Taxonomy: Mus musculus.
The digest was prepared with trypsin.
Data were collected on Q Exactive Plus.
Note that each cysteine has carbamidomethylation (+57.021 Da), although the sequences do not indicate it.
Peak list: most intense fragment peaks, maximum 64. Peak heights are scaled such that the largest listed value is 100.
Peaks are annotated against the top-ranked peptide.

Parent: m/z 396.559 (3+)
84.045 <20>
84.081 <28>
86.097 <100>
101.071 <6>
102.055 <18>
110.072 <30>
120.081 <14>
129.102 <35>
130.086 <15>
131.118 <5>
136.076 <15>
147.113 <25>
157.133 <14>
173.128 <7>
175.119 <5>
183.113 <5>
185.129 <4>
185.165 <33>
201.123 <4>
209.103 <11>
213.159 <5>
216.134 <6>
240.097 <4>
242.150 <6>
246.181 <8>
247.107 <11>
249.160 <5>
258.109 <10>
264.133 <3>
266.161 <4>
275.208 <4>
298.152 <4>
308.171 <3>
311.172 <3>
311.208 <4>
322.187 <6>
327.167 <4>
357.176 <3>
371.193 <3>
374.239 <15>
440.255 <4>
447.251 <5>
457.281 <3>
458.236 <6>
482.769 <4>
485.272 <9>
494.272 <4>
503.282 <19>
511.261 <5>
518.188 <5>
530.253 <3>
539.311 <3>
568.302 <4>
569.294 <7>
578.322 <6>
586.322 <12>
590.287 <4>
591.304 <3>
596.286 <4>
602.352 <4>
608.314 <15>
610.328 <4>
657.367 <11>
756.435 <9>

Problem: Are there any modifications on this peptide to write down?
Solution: None.

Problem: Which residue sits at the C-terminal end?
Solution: Lysine, K.

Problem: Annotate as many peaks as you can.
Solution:
84.045: Imm-E-H2O
84.081: Imm-K-NH3
86.097: Imm-L/I
101.071: Imm-Q
102.055: Imm-E
129.102: y1-H2O
130.086: y1-NH3
147.113: y1
216.134: b2
240.097: internal EGA-H2O
246.181: y2
258.109: internal EGA
311.208: b3-H2O
357.176: internal QEV
371.193: internal LQE
374.239: y4
457.281: b4
485.272: y5-H2O
503.282: y5
569.294: b5-NH3
586.322: b5
602.352: y6

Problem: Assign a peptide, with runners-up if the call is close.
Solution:
1) SKLQEVEGAVK	99%

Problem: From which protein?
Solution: Myosin-11 (Myh11, O08638), residues 1799 to 1809.

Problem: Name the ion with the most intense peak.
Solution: Peak at m/z 86.097, assigned Imm-L/I: the immonium ion of leucine or isoleucine.

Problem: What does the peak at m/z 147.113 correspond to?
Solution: What appears at m/z 147.113 is y1, namely the last residue (K), charge 1+.